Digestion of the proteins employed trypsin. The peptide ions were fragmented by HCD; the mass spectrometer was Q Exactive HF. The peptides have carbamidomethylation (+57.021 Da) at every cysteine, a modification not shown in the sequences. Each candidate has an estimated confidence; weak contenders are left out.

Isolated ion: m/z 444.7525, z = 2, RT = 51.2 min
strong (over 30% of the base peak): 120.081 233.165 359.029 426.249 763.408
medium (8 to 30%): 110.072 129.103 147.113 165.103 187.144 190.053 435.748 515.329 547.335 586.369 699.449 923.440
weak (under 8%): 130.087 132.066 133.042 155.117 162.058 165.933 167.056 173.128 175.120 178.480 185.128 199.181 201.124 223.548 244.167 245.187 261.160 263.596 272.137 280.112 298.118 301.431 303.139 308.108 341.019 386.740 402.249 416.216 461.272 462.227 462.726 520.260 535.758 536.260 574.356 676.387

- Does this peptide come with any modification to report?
  Yes, list acetylation on the N-terminus and oxidation on M1.

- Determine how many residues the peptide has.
  7 amino acid residues.

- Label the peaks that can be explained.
  a1	162.058
y1	175.120
b1	190.053
y2-NH3	272.137
b2	303.139
y3	402.249
precursor-H2O^2+	435.748
y4	515.329
y5	586.369
y6	699.449

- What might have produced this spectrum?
  [Acetyl]-M[Oxidation]LALINR
Match probability: 99%

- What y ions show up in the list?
  y1, y3, y4, y5 and y6.

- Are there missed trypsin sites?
  Zero.

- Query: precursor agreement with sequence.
  A theoretical m/z of 444.7522 puts the error at +0.6 ppm.